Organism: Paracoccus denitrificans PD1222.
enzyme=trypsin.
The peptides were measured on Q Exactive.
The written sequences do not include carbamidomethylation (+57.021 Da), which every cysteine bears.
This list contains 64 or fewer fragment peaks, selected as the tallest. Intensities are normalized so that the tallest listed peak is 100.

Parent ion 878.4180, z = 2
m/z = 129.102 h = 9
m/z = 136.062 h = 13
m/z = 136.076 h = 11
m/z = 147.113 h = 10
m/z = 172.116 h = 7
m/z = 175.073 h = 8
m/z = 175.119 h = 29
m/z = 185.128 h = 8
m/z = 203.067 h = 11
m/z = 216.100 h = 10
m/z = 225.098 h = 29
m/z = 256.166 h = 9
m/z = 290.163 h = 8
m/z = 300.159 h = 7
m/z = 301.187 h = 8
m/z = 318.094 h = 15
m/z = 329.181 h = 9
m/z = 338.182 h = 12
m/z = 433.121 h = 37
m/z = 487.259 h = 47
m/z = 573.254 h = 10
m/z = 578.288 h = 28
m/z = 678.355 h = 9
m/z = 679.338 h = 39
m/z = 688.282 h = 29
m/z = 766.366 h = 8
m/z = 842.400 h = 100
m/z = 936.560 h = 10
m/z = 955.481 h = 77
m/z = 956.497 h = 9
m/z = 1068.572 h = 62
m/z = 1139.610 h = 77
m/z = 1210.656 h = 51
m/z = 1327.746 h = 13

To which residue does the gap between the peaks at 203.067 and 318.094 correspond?
Difference 115.027, in line with aspartate (D) (residue mass 115.027).

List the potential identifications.
DSDDLAALLYTSGTTGR
Confidence: 90%

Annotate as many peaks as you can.
136.08 → immonium Y
175.07 → a2+
175.12 → y1+
185.13 → LA internal
203.07 → b2+
256.17 → LAA internal
300.16 → DLA internal
318.09 → b3+
433.12 → b4+
578.29 → y6+
679.34 → y7+
688.28 → b7+
842.40 → y8+
955.48 → y9+
1068.57 → y10+
1139.61 → y11+
1210.66 → y12+